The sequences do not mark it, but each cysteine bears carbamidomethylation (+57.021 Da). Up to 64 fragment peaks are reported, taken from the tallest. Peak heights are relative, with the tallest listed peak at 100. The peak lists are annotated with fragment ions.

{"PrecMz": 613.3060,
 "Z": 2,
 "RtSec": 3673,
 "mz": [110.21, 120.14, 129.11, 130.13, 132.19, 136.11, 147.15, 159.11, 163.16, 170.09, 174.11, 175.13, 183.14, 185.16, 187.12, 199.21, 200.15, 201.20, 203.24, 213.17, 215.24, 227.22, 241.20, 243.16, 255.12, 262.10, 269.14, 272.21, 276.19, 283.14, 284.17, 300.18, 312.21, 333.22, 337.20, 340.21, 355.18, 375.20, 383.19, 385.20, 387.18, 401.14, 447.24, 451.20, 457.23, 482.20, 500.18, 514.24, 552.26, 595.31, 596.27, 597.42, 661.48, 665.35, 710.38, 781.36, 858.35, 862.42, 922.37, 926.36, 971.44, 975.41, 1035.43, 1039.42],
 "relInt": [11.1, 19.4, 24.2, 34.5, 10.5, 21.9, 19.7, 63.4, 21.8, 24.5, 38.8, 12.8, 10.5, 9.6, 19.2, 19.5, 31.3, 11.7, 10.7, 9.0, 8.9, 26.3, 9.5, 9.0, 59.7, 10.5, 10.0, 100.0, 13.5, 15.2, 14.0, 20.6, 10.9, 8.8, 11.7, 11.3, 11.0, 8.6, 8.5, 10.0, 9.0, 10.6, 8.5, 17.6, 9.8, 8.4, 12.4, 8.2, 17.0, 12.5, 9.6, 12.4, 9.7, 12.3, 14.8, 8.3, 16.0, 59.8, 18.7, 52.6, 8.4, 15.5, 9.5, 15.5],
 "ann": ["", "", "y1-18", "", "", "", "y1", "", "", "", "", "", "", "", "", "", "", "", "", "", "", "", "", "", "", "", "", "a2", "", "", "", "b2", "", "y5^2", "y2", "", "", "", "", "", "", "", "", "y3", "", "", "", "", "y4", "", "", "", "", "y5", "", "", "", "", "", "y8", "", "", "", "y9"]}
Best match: WLGGM(ox)LTNW(kyn)K
Estimated confidence: 85%
Modified residues: oxidation on M5 and oxidation to kynurenine on W9
Theoretical neutral mass: 1224.5961 Da
Precursor error: +1.1 ppm
Backbone bonds with an ion: 7 of 9
Precursor neutral mass: 1224.597 Da

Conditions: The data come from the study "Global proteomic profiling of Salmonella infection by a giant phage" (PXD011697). The sample derives from Salmonella phage SPN3US. Sample conditions: material: cells; medium: M9CA medium with glucose. Proteins were proteolysed with trypsin. The peptides were measured on Orbitrap Fusion Lumos. Fragments were measured at unit resolution, so match them within 0.5 m/z.